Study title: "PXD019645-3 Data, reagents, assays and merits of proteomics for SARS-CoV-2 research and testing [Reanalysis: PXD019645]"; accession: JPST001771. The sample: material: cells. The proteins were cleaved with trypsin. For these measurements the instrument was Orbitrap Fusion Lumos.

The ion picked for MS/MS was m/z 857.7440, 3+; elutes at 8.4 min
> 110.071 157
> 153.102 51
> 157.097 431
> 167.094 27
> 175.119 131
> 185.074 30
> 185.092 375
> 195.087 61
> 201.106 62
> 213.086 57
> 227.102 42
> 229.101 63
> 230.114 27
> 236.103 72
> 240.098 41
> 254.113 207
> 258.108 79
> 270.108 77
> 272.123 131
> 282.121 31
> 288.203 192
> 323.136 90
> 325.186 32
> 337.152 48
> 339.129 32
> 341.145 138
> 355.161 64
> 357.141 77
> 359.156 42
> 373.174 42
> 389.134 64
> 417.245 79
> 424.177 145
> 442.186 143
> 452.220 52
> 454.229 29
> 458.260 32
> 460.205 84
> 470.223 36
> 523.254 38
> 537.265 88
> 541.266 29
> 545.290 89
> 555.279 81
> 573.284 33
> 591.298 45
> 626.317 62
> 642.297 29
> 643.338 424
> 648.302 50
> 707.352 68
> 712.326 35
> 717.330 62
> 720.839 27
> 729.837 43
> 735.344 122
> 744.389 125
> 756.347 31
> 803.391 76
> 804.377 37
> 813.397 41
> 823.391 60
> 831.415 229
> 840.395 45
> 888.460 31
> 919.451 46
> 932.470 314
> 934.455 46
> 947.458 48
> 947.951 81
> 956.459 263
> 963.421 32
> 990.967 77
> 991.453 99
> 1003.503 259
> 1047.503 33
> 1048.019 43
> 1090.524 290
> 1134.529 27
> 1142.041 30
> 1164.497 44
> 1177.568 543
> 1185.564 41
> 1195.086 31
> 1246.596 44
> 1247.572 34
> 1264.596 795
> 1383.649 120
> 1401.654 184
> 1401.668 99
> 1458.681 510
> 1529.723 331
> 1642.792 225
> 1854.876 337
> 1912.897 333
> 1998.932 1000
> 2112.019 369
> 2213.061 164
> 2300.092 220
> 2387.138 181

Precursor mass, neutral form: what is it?
The expression (m/z − 1.00728) × 3 evaluates to 2570.210 Da.

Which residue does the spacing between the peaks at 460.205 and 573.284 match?
gap=113.079; residue=leucine or isoleucine (L/I); residue mass=113.084

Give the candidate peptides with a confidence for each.
SPSSTLSGPDLAGHSSSATSTPEELR
Conf.: confident, 99%

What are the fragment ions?
110.071: imm H, 157.097: a2, 167.094: int. GH-CO, 175.119: y1, 185.092: b2, 195.087: int. GH, 213.086: int. PD, 227.102: int. PE, 254.113: b3-H2O, 270.108: int. GPD, 272.123: b3, 282.121: int. GHS, 288.203: y2, 341.145: b4-H2O, 357.141: int. SGPD, 359.156: b4, 373.174: int. PSST, 417.245: y3, 442.186: b5-H2O, 454.229: int. PDLAG, 460.205: b5, 537.265: y10-NH3^2, 545.290: a6, 555.279: b6-H2O, 573.284: b6, 626.317: y5-NH3, 643.338: y5, 717.330: b8, 720.839: y14-H2O^2, 729.837: y14^2, 744.389: y6, 756.347: y15-H2O^2, 813.397: y7-H2O, 831.415: y7, 932.470: y8, 947.458: y19-H2O^2, 947.951: y19-NH3^2, 956.459: y19^2, 990.967: y20-H2O^2, 991.453: y20-NH3^2, 1003.503: y9, 1047.503: y21-H2O^2, 1090.524: y10, 1142.041: y23-NH3^2, 1177.568: y11, 1185.564: y24-NH3^2, 1246.596: y12-H2O, 1247.572: y12-NH3, 1264.596: y12, 1383.649: y13-H2O, 1401.654: y13, 1458.681: y14, 1529.723: y15, 1642.792: y16, 1854.876: y18, 1998.932: y20, 2112.019: y21, 2213.061: y22, 2300.092: y23, 2387.138: y24